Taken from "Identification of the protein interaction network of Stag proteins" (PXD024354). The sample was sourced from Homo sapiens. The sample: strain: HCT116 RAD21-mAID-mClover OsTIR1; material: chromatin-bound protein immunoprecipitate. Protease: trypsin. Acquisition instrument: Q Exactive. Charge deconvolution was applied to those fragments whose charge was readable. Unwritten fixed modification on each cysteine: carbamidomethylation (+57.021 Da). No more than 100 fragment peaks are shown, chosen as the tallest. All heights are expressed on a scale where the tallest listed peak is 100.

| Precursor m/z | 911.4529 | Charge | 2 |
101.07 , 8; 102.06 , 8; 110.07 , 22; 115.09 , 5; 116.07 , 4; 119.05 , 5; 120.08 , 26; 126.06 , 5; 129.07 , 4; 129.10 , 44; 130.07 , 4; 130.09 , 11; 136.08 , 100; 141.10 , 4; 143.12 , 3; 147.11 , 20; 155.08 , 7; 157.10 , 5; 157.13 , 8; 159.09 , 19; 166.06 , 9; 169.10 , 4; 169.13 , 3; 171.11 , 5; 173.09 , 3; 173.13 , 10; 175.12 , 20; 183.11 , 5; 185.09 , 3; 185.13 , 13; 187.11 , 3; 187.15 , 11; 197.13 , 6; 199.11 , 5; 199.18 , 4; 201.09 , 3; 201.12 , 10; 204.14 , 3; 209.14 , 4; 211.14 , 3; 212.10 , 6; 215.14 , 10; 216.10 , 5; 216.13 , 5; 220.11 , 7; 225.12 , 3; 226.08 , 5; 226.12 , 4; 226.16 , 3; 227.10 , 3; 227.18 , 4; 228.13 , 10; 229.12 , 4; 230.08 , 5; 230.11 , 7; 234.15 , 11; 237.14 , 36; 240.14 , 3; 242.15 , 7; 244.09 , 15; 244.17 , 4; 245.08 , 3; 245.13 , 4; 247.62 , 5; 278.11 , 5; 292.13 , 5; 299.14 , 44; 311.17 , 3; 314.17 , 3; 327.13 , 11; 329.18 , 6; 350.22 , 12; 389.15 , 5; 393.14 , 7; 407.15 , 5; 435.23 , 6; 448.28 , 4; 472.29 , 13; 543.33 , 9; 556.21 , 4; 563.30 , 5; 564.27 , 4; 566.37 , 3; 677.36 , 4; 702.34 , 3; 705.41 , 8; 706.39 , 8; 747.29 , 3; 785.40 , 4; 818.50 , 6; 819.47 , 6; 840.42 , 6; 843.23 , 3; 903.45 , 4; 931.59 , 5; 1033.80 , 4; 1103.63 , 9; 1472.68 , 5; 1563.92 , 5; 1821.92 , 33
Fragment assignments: 102.06: Imm-E, 129.10: y1-H2O, 130.09: y1-NH3, 136.08: Imm-Y, 147.11: y1, 216.13: y2-H2O, 234.15: y2, 299.14: a2, 327.13: b2, 393.14: internal YND, 448.28: y4, 556.21: b4, 705.41: y6, 818.50: y7, 931.59: y8, 1103.63: y10
Best candidate: YYNDYGDIIKETLSK
Probability correct: 99%
Modified residues: none
Chemical formula: C83H124N18O28
Backbone bonds with an ion: 9 of 14
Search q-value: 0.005
Protein: Cohesin subunit SA-1 (STAG1, Q8WVM7)
Location: 896-910
Species: Homo sapiens